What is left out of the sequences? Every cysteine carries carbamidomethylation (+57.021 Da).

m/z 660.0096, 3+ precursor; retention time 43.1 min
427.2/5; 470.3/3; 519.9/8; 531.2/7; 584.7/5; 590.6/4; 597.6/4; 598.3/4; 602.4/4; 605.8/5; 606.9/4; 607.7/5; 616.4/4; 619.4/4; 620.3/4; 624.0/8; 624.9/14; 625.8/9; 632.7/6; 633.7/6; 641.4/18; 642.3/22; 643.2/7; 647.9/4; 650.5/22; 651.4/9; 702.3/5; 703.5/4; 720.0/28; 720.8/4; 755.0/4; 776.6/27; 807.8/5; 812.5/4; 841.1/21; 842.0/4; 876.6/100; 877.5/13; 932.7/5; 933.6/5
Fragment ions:
mz,ion
470.3,y4
720.0,y13(2+)
776.6,y14(2+) +I
841.1,y15(2+) +E
876.6,y16(2+) +A
427.2,b4
755.0,b14(2+)
641.4,a6
First choice: LLAEIEDRPAAAEEPEPK (very high, 99%)
Share of listed intensity explained: 49% | Cleavages seen: 5 of 17 | Precursor neutral mass: 1977.007 Da | Stretches of unproven order: E6-E14, P15-K18

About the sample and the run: The sample was digested using trypsin. Note that fragmentation was by CID. Fragment tolerance: 0.5 m/z.